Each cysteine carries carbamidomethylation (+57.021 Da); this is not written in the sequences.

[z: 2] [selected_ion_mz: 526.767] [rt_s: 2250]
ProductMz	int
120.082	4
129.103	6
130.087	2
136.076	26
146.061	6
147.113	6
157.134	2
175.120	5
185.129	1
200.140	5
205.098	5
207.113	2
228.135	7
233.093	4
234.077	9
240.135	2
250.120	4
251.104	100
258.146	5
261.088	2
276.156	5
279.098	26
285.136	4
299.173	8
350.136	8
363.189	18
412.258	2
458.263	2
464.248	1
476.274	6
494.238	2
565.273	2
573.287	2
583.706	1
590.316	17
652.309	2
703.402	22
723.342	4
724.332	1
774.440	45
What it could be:
  N(deam)YALNISEK | very high, 99%
Molecular formula: C46H73N11O17 | Intensity explained: 85% | Order not fixed by the main ion series: N1-Y2
Annotation: 147.11 = y1, 276.16 = y2, 363.19 = y3, 476.27 = y4, 590.32 = y5, 703.40 = y6, 774.44 = y7, 279.10 = b2, 350.14 = b3, 129.10 = y1-H2O, 130.09 = y1-NH3, 258.15 = y2-H2O, 458.26 = y4-H2O, 573.29 = y5-NH3, 261.09 = b2-H2O, 251.10 = a2, 157.13 = internal AL-CO, 185.13 = internal AL, 200.14 = internal LN-CO, 228.14 = internal LN, 299.17 = internal ALN, 412.26 = internal ALNI, 136.08 = imm(Y)

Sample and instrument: Species of origin: Homo sapiens. The proteins had been digested by trypsin. Fragmentation was done with HCD.